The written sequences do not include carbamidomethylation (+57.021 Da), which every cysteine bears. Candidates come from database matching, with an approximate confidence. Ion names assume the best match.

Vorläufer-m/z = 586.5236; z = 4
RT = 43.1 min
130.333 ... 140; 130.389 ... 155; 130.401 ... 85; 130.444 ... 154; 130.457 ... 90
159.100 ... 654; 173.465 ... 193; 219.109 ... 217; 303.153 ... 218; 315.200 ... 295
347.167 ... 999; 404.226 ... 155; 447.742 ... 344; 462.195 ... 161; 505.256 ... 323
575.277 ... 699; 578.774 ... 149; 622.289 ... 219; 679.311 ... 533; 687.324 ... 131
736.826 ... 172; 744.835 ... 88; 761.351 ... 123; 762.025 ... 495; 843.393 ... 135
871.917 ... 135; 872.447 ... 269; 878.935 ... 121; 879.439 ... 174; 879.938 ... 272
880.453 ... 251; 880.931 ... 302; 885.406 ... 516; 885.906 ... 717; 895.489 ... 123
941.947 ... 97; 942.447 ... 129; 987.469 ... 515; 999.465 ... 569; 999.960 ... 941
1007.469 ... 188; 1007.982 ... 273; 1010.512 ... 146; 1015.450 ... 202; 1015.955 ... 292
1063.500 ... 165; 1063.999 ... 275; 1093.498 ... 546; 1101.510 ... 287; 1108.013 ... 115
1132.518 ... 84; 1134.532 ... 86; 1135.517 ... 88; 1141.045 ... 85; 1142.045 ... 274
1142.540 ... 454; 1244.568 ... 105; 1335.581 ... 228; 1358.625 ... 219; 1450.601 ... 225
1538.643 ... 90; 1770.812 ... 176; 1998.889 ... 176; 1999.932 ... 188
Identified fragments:
159.100 → z1
219.109 → c2
315.200 → z2
347.167 → c3
404.226 → z6^2
447.742 → z7^2
462.195 → c4
505.256 → z8^2
575.277 → c5
578.774 → z9^2
622.289 → z10^2
679.311 → z11^2
736.826 → z12^2
872.447 → c8
885.406 → z15^2
885.906 → z15^2 M+1
895.489 → z7+H
941.947 → z16^2
942.447 → z16^2 M+1
987.469 → c9
999.465 → z17^2
999.960 → z17^2 M+1
1010.512 → z8+H
1015.450 → c18^2
1015.955 → c18^2 M+1
1063.500 → z18^2
1063.999 → z18^2 M+1
1093.498 → c19^2
1101.510 → c10
1335.581 → c12
1358.625 → z11+H
1450.601 → c13
1770.812 → z15+H
Likeliest peptide: NSQDITPVDNSM[+15.9949]DSNIHQRR
Reliability: firm, 99%
Could also be: n/a
PTMs: oxidation on M12
Elemental formula: C92H151N33O37S
Calculated mass: 2342.0669 Da
Intensity explained: 68%
Backbone bonds with an ion: 13 of 19
Protein match: Neogenin (Neo1, P97798)
Precursor neutral mass: 2342.065 Da

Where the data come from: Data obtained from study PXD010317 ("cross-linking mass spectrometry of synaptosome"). Taxonomy: Mus musculus. The proteins had been digested by trypsin. The peptide ions were fragmented by ETD; the mass spectrometer was LTQ Orbitrap Elite.